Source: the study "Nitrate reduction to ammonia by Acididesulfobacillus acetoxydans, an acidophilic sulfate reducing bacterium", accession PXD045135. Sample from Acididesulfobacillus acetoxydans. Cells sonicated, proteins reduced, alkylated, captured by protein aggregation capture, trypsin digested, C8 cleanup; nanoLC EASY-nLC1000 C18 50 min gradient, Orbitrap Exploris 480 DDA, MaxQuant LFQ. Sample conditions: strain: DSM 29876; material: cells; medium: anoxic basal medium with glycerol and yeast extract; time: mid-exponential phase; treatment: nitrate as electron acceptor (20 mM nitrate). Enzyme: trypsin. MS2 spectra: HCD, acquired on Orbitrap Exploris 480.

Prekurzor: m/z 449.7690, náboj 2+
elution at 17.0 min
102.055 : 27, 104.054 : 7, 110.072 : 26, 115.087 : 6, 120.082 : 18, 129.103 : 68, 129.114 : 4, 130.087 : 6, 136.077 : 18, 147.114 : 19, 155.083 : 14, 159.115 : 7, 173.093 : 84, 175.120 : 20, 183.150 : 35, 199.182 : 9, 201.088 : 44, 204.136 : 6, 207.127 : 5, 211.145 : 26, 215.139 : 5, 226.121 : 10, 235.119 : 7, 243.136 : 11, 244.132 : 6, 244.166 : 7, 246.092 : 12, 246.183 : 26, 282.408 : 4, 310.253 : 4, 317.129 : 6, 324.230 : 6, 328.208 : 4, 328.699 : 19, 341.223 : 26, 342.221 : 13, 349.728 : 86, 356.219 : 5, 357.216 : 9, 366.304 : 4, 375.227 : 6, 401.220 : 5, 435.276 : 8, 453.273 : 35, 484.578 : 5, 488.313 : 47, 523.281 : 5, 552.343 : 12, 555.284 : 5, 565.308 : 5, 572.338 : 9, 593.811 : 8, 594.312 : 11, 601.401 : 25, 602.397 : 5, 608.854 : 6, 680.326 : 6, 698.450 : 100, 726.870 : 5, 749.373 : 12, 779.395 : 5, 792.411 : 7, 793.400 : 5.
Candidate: AEPILEVK
ID confidence: 99%
Not ruled out: none
Modified residues: none; Theoretical neutral mass: 897.5171 Da; Precursor error: +7.0 ppm; Explained intensity: 65%; Cleavages seen: 6 of 7; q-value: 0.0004; Residues whose order the peaks leave open: A1-E2
Peak labels:
  102.055 imm E
  129.103 y1-H2O
  130.087 y1-NH3
  147.114 y1
  173.093 a2
  183.150 int(PI-CO)
  201.088 b2
  211.145 int(PI)
  215.139 int(LE-CO)
  243.136 int(LE)
  246.183 y2
  324.230 int(PIL)
  349.728 y6++
  356.219 int(ILE)
  357.216 y3-H2O
  375.227 y3
  453.273 int(EPIL)
  488.313 y4
  552.343 int(PILEV)
  601.401 y5
  698.450 y6